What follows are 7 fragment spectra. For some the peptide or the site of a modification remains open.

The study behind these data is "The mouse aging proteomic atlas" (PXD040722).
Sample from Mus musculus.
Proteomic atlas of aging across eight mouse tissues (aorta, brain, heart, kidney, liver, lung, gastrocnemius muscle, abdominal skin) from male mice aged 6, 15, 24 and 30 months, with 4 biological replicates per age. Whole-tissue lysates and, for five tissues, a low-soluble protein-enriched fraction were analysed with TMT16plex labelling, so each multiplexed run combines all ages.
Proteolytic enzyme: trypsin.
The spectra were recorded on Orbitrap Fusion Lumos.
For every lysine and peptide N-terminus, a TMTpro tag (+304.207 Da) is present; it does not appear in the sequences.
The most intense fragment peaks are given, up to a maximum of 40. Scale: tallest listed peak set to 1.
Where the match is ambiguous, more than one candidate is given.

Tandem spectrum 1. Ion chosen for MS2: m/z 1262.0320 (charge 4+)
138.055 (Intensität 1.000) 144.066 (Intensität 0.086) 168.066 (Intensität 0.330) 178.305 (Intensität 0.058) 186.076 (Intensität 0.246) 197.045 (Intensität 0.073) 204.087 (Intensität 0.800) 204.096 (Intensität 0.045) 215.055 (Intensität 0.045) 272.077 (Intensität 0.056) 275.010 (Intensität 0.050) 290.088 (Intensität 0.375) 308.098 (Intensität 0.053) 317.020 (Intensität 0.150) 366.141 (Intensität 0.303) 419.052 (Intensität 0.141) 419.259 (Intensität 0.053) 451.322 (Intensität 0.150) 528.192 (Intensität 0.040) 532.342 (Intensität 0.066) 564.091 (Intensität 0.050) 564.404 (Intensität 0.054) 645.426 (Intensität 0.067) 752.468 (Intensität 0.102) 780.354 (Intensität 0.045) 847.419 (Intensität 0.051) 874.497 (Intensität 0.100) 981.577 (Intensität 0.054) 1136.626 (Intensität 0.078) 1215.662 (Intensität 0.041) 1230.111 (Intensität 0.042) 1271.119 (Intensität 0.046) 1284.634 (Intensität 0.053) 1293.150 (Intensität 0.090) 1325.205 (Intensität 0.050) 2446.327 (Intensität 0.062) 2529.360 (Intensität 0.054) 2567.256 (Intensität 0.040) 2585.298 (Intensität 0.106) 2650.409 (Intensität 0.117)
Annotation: -
Plausible peptides: unidentified

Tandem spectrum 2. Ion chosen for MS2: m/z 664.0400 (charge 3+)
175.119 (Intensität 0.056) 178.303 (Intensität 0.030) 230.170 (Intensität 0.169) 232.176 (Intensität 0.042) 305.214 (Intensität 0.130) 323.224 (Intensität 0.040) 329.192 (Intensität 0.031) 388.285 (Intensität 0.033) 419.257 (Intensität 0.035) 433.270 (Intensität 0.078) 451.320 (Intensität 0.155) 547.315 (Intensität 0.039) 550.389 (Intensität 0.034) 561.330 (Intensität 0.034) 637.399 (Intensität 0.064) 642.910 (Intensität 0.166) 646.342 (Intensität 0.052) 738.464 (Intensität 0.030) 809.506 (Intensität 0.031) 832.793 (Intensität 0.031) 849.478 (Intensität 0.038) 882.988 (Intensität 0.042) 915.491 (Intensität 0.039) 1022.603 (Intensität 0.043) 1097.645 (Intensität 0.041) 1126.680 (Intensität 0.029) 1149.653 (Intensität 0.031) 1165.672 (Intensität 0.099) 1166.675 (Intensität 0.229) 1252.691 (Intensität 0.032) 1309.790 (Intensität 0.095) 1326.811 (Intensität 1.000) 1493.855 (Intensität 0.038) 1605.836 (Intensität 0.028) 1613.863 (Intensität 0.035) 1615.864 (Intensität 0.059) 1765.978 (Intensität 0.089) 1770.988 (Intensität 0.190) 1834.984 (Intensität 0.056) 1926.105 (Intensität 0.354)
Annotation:
175.119	y1
305.214	cleaved tag
433.270	b1
561.330	b2
1252.691	y9-CH4SO
Plausible peptides:
1. QQIGSSAM[Oxidation]PYKR (long shot)

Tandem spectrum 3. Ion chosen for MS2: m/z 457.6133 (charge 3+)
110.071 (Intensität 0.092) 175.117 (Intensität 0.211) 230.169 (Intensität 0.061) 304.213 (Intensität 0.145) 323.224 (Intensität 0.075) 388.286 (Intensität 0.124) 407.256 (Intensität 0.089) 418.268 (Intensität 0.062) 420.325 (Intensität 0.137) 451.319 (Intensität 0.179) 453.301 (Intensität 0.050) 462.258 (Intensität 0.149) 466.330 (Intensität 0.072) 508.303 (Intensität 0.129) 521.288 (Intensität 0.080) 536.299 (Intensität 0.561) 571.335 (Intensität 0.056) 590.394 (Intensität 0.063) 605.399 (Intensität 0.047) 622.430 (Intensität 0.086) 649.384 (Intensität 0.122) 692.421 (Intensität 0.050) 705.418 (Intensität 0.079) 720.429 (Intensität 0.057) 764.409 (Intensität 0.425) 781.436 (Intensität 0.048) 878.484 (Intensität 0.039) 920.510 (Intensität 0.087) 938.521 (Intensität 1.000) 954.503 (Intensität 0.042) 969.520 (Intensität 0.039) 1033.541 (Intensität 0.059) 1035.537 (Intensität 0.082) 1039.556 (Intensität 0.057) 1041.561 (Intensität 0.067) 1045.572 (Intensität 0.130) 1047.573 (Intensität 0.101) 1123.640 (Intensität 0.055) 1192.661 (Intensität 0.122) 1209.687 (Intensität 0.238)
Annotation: -
Plausible peptides: unassigned

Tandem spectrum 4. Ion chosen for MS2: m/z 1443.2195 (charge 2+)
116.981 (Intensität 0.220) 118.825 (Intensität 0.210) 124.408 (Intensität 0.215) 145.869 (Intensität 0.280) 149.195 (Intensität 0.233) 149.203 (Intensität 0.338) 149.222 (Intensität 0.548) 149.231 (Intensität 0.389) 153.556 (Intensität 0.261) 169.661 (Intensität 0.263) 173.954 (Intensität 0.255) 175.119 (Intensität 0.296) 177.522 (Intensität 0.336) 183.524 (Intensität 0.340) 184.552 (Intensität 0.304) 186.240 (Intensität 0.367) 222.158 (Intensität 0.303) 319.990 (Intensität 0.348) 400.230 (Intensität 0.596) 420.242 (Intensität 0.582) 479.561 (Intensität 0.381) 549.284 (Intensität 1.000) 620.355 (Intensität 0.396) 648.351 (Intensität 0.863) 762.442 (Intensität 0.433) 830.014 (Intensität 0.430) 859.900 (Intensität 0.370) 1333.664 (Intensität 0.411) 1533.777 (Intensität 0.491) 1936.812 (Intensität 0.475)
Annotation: -
Plausible peptides: unidentified

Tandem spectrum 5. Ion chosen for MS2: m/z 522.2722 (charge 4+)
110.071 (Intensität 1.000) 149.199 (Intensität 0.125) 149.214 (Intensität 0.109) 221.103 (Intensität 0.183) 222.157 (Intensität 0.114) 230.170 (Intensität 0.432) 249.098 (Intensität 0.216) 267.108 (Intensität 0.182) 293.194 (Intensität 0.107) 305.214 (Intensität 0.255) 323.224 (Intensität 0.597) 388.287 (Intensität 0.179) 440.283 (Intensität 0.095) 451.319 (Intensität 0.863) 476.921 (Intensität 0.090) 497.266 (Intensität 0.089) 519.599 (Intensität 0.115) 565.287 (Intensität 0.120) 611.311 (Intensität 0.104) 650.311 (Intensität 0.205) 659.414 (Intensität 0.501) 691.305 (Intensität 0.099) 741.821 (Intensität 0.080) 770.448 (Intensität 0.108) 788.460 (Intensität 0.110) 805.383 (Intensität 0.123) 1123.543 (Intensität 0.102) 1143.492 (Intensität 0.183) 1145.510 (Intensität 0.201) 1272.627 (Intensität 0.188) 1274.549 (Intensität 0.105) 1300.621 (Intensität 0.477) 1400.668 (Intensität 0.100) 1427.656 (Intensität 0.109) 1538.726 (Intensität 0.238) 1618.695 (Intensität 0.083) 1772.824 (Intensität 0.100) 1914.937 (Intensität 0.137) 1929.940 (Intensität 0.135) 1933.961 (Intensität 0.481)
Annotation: -
Plausible peptides: none found

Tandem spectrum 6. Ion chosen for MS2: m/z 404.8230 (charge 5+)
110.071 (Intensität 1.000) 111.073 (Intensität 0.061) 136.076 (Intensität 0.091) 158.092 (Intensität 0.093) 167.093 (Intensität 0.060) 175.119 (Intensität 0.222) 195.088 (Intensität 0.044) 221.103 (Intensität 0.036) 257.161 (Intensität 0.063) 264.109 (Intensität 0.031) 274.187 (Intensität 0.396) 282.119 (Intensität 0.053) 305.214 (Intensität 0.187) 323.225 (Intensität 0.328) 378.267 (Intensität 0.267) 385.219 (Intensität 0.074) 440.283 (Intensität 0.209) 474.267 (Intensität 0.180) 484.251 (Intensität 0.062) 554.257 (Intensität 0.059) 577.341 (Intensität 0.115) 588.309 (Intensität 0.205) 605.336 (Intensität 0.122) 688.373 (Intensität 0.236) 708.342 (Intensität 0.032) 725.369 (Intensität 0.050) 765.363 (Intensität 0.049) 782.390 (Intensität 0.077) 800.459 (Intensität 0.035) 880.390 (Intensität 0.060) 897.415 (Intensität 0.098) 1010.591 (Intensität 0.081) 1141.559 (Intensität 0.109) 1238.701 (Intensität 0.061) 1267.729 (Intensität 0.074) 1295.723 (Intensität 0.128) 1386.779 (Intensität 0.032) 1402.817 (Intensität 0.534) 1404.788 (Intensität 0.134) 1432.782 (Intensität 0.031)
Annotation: -
Plausible peptides: no reliable match

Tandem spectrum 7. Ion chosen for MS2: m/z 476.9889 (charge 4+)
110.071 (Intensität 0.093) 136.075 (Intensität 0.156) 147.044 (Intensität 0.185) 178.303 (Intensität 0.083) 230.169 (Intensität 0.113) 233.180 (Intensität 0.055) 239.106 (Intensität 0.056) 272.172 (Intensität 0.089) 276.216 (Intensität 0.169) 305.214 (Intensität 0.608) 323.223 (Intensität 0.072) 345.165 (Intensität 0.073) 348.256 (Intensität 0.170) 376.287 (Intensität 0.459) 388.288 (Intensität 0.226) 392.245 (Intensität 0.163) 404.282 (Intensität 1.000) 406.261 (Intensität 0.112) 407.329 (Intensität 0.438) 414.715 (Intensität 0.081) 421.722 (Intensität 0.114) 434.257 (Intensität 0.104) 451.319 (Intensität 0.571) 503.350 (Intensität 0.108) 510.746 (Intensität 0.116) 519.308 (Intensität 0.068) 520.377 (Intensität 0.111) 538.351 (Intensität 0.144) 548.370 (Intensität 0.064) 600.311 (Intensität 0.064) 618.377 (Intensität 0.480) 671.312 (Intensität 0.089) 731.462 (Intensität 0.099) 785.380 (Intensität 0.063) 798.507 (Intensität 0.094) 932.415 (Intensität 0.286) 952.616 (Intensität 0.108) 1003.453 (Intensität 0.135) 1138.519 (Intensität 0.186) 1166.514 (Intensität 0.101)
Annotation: -
Plausible peptides: none found